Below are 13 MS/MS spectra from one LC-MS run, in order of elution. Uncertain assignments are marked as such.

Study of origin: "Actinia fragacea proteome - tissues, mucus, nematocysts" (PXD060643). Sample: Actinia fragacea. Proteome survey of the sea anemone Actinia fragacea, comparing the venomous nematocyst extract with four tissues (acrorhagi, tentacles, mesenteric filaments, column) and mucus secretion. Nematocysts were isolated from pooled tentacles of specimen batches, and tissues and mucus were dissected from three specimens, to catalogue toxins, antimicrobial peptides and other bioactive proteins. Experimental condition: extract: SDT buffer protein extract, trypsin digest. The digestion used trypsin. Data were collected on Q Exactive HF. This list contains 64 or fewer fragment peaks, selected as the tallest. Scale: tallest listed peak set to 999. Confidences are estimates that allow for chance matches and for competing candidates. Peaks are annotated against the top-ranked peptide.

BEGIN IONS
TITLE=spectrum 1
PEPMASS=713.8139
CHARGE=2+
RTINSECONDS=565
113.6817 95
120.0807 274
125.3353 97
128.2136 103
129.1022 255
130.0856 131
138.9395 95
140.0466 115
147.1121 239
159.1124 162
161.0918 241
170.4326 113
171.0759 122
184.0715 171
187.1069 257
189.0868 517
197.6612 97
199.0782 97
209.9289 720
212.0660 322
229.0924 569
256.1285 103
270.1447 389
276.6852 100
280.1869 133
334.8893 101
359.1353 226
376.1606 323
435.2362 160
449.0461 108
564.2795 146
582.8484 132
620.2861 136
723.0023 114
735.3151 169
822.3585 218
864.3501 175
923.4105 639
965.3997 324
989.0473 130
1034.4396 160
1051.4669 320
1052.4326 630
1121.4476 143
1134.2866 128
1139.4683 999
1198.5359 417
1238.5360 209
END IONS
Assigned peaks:
147.1121	y1 +K
620.2861	y5
735.3151	y6 +D
864.3501	y7 +E
965.3997	y8 +T
1052.4326	y9 +S
1139.4683	y10 +S
1238.5360	y11 +V
189.0868	b2 +TS
129.1022	y1-H2O
130.0856	y1-NH3
1121.4476	y10-H2O
171.0759	b2-H2O
270.1447	b3-H2O
161.0918	a2
Call: TSVSSTEDNTED(+14.02)K (0.55); alternatively TSVSSTEDNTE(+14.02)DK (0.30); alternatively another sequence or form (0.15)
The fragments leave the site open.

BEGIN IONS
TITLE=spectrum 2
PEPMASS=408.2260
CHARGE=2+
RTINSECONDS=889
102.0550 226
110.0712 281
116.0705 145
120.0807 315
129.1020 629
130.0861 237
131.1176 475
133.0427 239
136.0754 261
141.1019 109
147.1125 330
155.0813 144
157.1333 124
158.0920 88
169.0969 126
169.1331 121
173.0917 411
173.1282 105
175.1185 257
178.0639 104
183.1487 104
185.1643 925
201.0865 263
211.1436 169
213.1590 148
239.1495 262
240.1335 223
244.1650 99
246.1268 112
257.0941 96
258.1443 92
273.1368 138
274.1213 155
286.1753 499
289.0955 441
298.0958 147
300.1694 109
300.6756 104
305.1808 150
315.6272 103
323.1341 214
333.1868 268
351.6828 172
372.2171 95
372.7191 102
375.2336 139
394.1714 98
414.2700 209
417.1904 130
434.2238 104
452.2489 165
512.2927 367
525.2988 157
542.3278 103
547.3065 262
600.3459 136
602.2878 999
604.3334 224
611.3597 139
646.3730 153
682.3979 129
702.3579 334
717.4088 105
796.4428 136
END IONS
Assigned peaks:
286.1753	y3 +PLG
414.2700	y4 +K
542.3278	y5 +Q
702.3579	y6 +C(+57.02)
351.6828	y6^2+
274.1213	b2 +LC(+57.02)
525.2988	y5-NH3
246.1268	a2
133.0427	immonium C(cam)
Call: LC(+57.02)QKPLG (0.65); alternatively another sequence or form (0.35)

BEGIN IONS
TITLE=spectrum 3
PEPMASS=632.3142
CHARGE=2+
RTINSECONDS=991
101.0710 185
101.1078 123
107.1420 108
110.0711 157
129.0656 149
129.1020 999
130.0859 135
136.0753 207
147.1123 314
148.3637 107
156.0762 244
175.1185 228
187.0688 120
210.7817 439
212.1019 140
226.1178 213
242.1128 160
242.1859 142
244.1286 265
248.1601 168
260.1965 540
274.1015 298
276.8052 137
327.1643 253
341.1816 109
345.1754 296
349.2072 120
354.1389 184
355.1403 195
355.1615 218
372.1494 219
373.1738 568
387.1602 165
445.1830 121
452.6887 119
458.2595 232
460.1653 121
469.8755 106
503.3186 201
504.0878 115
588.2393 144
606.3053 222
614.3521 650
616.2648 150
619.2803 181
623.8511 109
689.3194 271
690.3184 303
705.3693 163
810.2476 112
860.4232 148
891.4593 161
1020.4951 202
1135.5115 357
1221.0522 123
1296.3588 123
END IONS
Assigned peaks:
147.1123	y1 +K
248.1601	y2 +T
349.2072	y3 +T
606.3053	y5 +QE
705.3693	y6 +V
891.4593	y7 +W
1020.4951	y8 +E
1135.5115	y9 +D
244.1286	b2 +KD
373.1738	b3 +E
129.1020	y1-H2O
130.0859	y1-NH3
226.1178	b2-H2O
355.1615	b3-H2O
101.1078	a1
345.1754	a3
101.0710	immonium Q
Call: KDEWVQETTK (0.99)
Modifications: none

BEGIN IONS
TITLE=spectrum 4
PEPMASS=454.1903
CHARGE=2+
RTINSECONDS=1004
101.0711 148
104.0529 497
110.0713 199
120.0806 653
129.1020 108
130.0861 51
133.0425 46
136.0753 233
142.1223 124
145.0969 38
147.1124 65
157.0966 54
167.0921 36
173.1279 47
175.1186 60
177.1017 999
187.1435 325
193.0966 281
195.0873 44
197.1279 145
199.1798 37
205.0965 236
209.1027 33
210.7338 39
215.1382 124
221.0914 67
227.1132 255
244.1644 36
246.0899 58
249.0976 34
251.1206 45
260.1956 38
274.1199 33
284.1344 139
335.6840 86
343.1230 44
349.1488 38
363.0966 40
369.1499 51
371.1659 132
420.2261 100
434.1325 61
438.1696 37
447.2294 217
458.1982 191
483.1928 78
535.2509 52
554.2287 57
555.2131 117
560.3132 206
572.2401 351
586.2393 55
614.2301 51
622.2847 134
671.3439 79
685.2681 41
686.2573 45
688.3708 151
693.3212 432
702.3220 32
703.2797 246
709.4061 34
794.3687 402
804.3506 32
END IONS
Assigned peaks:
227.1132	y2 +HA
284.1344	y3 +G
371.1659	y4 +S
458.1982	y5 +S
572.2401	y6 +N
703.2797	y7 +M
205.0965	b2 +GF
209.1027	y2-H2O
554.2287	y6-H2O
555.2131	y6-NH3
685.2681	y7-H2O
686.2573	y7-NH3
177.1017	a2
167.0921	GH-CO internal
195.0873	GH internal
246.0899	MN internal
369.1499	SSGH internal
104.0529	immonium M
110.0713	immonium H
120.0806	immonium F
Call: GFMNSSGHA (0.99)
Modifications: none

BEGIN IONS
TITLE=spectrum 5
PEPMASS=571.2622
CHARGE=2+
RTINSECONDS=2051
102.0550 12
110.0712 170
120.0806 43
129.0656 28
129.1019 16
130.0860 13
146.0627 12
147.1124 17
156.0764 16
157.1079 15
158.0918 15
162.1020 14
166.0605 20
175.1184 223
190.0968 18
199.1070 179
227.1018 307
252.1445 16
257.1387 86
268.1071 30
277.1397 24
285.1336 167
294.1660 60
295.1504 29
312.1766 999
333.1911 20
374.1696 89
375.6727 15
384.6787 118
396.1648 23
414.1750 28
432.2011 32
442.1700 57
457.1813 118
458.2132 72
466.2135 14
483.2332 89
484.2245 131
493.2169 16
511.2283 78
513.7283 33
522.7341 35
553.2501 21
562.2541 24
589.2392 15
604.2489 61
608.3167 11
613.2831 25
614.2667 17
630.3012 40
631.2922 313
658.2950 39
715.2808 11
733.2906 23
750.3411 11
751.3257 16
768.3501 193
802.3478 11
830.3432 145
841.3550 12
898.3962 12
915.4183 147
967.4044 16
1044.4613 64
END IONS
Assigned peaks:
175.1184	y1 +R
312.1766	y2 +H
484.2245	y4 +GD
631.2922	y5 +F
768.3501	y6 +H
384.6787	y6^2+
915.4183	y7 +F
458.2132	y7^2+
1044.4613	y8 +E
522.7341	y8^2+
227.1018	b2 +PE
374.1696	b3 +F
511.2283	b4 +H
658.2950	b5 +F
830.3432	b7 +GD
967.4044	b8 +H
157.1079	y1-H2O
158.0918	y1-NH3
294.1660	y2-H2O
295.1504	y2-NH3
466.2135	y4-H2O
613.2831	y5-H2O
614.2667	y5-NH3
750.3411	y6-H2O
751.3257	y6-NH3
375.6727	y6-H2O^2+
898.3962	y7-NH3
513.7283	y8-H2O^2+
493.2169	b4-H2O
199.1070	a2
483.2332	a4
630.3012	a5
802.3478	a7
562.2541	p-H2O^2+
257.1387	FH-CO internal
285.1336	FH internal
396.1648	EFH-H2O internal
414.1750	EFH internal
432.2011	FHF internal
457.1813	HFGD internal
102.0550	immonium E
110.0712	immonium H
120.0806	immonium F
Call: PEFHFGDHR (0.99)
Modifications: none

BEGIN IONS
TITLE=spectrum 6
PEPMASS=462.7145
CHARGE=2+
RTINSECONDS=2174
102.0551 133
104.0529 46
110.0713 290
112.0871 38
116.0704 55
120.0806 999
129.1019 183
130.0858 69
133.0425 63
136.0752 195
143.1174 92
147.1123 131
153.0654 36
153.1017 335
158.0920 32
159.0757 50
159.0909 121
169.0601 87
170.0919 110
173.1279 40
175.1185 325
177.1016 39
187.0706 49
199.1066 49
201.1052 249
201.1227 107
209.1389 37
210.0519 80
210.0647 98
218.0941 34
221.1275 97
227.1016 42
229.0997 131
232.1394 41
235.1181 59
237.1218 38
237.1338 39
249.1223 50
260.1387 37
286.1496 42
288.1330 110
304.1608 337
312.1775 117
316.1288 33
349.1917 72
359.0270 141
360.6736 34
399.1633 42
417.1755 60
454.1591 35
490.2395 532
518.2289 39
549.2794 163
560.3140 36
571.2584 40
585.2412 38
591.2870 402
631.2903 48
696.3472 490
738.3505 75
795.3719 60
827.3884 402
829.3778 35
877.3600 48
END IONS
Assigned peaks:
175.1185	y1 +R
304.1608	y2 +E
490.2395	y3 +W
591.2870	y4 +T
738.3505	y5 +F
795.3719	y6 +G
187.0706	b2 +EG
158.0920	y1-NH3
286.1496	y2-H2O
360.6736	y5-H2O^2+
169.0601	b2-H2O
316.1288	b3-H2O
417.1755	b4-H2O
102.0551	a1
159.0757	a2
221.1275	FT-CO internal
249.1223	FT internal
260.1387	TW-CO internal
288.1330	TW internal
112.0871	immonium R-NH3
120.0806	immonium F
159.0909	immonium W
Call: EGFTWER (0.99)
Modifications: none

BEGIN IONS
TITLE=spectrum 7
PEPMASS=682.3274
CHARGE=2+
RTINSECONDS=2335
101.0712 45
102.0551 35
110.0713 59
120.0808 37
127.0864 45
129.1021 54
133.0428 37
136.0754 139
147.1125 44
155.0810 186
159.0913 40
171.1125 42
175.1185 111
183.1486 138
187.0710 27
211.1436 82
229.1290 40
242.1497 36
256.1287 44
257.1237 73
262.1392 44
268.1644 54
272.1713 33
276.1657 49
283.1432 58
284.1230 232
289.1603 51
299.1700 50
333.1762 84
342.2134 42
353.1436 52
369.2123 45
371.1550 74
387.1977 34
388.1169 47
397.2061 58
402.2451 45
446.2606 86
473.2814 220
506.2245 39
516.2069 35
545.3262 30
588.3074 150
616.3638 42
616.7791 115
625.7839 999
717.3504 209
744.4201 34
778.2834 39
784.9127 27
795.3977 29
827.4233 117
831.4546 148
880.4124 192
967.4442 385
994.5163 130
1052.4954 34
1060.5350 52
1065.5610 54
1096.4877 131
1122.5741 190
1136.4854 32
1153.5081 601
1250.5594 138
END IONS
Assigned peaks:
175.1185	y1 +R
289.1603	y2 +N
402.2451	y3 +L
473.2814	y4 +A
588.3074	y5 +D
717.3504	y6 +E
880.4124	y7 +Y
967.4442	y8 +S
1096.4877	y9 +E
1153.5081	y10 +G
1250.5594	y11 +P
625.7839	y11^2+
211.1436	b2 +LP
268.1644	b3 +G
397.2061	b4 +E
1136.4854	y10-NH3
616.7791	y11-H2O^2+
183.1486	a2
369.2123	a4
127.0864	PG-CO internal
155.0810	PG internal
187.0710	GE internal
284.1230	PGE internal
299.1700	ALN internal
371.1550	PGES internal
102.0551	immonium E
136.0754	immonium Y
Call: LPGESYEDALNR (0.99)
Modifications: none

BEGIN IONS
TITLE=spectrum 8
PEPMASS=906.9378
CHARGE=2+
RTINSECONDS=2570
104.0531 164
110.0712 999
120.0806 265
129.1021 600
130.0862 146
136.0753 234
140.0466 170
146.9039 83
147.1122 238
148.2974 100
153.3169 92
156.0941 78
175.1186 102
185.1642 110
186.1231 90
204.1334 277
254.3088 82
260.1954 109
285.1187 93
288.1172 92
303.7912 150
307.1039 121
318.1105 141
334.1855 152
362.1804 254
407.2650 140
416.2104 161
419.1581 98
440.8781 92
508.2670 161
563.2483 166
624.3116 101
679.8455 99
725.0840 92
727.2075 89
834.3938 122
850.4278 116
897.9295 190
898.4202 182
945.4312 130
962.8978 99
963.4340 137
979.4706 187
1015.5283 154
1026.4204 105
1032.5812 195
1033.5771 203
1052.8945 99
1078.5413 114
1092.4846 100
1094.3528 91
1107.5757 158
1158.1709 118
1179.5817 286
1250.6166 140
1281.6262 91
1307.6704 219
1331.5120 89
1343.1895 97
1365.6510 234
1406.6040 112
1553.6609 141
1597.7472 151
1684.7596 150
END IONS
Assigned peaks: no assignments
Call: no confident match

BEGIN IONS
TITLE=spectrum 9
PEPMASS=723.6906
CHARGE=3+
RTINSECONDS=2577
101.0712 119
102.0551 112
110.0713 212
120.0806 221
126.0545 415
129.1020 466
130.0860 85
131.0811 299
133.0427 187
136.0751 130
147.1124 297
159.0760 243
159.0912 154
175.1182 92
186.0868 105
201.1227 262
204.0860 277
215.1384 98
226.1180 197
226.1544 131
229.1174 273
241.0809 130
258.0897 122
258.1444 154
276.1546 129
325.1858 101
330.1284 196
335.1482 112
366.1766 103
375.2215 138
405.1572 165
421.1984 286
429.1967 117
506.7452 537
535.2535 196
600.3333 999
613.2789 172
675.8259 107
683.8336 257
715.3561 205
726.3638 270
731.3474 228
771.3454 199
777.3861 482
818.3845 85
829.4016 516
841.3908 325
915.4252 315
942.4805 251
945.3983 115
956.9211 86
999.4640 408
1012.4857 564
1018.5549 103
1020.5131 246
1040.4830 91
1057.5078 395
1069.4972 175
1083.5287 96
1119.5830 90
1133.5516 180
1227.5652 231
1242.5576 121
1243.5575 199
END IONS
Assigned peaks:
147.1124	y1 +K
276.1546	y2 +E
375.2215	y3 +V
600.3333	y5 +PQ
715.3561	y6 +D
829.4016	y7 +N
942.4805	y8 +L
1057.5078	y9 +D
159.0760	b2 +SA
771.3454	b7
999.4640	b9 +ID
1227.5652	b11 +ID
129.1020	y1-H2O
130.0860	y1-NH3
258.1444	y2-H2O
1040.4830	y9-NH3
131.0811	a2
325.1858	PQV internal
613.2789	PKEEE internal
726.3638	PKEEEI internal
101.0712	immonium Q
102.0551	immonium E
Call: SAPKEEEIDIDLNDPQVEK (0.99)
Modifications: none

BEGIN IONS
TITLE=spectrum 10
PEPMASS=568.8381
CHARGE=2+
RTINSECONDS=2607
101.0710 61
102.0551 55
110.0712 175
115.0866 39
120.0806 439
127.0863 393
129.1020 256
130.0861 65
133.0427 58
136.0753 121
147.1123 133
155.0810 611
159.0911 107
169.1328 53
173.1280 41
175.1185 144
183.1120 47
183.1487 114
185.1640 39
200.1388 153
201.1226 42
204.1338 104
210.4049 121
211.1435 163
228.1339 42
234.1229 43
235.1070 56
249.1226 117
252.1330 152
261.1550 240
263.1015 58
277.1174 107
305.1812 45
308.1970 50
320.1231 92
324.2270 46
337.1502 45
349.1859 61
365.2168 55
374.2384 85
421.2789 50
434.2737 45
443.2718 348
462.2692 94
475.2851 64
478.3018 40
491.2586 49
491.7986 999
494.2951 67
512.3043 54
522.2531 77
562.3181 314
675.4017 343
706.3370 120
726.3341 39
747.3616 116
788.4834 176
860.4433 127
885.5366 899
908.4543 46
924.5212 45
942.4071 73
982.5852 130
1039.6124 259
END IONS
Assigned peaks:
147.1123	y1 +K
204.1338	y2 +G
261.1550	y3 +G
374.2384	y4 +I
475.2851	y5 +T
562.3181	y6 +S
675.4017	y7 +I
788.4834	y8 +L
885.5366	y9 +P
443.2718	y9^2+
982.5852	y10 +P
491.7986	y10^2+
1039.6124	y11 +G
155.0810	b2 +PG
252.1330	b3 +P
349.1859	b4 +P
462.2692	b5 +L
129.1020	y1-H2O
130.0861	y1-NH3
234.1229	b3-H2O
127.0863	a2
434.2737	a5
173.1280	IS-CO internal
183.1120	IS-H2O internal
183.1487	PL-CO internal
201.1226	IS internal
211.1435	PL internal
228.1339	IGG internal
308.1970	PPL internal
324.2270	PLI internal
365.2168	GPPL internal
421.2789	PPLI internal
512.3043	PLIST internal
Call: PGPPLISTIGGK (0.99)
Modifications: none

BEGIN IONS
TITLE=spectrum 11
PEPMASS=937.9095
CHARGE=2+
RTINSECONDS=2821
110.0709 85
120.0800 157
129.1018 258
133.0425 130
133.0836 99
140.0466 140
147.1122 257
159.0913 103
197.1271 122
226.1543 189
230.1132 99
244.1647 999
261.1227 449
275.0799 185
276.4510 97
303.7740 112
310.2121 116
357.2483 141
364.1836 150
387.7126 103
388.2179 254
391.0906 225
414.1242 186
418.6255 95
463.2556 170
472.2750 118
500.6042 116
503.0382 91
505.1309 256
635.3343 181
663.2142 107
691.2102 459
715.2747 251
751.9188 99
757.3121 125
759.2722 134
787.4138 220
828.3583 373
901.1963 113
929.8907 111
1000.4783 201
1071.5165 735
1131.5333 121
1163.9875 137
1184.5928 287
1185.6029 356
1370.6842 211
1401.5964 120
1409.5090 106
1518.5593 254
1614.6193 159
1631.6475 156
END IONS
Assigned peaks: no assignments
Call: unknown

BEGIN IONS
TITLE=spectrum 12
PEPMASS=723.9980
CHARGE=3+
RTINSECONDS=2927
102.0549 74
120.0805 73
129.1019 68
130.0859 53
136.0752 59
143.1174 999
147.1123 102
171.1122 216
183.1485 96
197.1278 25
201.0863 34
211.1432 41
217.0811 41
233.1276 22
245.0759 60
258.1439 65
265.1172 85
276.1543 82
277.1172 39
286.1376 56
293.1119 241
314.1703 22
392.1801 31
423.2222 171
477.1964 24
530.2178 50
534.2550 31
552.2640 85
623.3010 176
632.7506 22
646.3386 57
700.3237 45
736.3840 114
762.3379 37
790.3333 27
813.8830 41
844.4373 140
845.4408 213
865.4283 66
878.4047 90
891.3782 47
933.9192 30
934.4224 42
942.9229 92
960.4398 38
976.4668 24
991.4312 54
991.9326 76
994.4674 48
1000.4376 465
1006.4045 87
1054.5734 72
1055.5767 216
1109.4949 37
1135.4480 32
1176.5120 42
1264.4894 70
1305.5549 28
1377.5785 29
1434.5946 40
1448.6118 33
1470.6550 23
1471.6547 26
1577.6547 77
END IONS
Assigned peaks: no assignments
Call: no reliable match

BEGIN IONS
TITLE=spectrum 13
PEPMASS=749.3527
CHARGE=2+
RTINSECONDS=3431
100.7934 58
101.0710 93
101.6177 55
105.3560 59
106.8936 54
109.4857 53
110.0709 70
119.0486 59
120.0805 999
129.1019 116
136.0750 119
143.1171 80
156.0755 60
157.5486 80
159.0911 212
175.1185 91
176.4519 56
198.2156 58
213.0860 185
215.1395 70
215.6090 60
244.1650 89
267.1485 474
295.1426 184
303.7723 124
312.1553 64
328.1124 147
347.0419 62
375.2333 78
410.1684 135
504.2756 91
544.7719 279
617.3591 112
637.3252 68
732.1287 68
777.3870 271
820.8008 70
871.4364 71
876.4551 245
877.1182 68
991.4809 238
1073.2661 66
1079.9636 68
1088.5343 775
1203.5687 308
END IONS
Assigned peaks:
175.1185	y1 +R
375.2333	y3 +TV
504.2756	y4 +E
617.3591	y5 +I
777.3870	y6 +C(+57.02)
876.4551	y7 +V
991.4809	y8 +D
1088.5343	y9 +P
544.7719	y9^2+
1203.5687	y10 +D
295.1426	b2 +FF
410.1684	b3 +D
267.1485	a2
213.0860	DP internal
312.1553	PDV internal
328.1124	DPD internal
120.0805	immonium F
Call: FFDPDVC(+57.02)IETVR (0.99)
Modifications: carbamidomethylation on C7